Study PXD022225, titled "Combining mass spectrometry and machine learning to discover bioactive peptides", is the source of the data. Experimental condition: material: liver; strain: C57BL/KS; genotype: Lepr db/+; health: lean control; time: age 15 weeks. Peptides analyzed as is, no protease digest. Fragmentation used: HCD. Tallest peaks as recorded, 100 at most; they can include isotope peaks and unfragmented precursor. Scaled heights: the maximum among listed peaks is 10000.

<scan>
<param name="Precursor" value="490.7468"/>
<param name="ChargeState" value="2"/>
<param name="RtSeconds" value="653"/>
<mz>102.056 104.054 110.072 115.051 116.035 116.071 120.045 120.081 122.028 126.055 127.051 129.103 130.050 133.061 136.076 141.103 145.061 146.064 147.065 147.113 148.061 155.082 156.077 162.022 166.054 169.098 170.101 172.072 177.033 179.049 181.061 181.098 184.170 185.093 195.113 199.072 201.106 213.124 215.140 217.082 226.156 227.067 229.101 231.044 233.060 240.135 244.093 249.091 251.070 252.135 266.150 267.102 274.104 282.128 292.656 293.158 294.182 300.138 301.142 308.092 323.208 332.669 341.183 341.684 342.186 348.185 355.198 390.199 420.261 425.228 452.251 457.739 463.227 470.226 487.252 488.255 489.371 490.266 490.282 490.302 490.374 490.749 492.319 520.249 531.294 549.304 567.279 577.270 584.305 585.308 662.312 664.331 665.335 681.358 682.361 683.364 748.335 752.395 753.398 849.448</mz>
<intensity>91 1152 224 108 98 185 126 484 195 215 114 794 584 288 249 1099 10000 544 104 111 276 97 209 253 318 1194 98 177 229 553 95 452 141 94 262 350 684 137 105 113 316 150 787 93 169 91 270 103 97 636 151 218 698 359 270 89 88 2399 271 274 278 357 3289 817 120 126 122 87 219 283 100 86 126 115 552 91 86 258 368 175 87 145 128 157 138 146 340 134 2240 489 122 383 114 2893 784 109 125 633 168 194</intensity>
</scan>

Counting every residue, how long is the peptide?
9 residues long.

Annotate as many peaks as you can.
102.056 is imm(E) | 104.054 is imm(M) | 115.051 is y1-H2O+ | 116.035 is y1-NH3+ | 133.061 is y1+ | 141.103 is int(PA-CO) | 169.098 is int(PA) | 170.101 is int(PA) 13C | 195.113 is int(PP) | 201.106 is a2+ | 226.156 is int(PK) | 229.101 is b2+ | 244.093 is y2-H2O+ | 266.150 is int(PAP) | 282.128 is b3-H2O+ | 292.656 is y5++ | 293.158 is y5++ 13C | 300.138 is b3+ | 301.142 is b3+ 13C | 323.208 is int(PPK) | 332.669 is y6-NH3++ | 341.183 is y6++ | 341.684 is y6++ 13C | 342.186 is y6++ 13C2 | 355.198 is int(PKE) | 390.199 is y3+ | 420.261 is int(PPPK) | 425.228 is y8++ | 452.251 is int(PPKE) | 470.226 is y4-NH3+ | 487.252 is y4+ | 488.255 is y4+ 13C | 490.749 is prec++ | 549.304 is int(PPPKE) | 567.279 is y5-NH3+ | 584.305 is y5+ | 585.308 is y5+ 13C | 664.331 is y6-NH3+ | 665.335 is y6-NH3+ 13C | 681.358 is y6+ | 682.361 is y6+ 13C | 683.364 is y6+ 13C2 | 752.395 is y7+ | 753.398 is y7+ 13C | 849.448 is y8+

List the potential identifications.
MPAPPPKEN
Match probability: 99%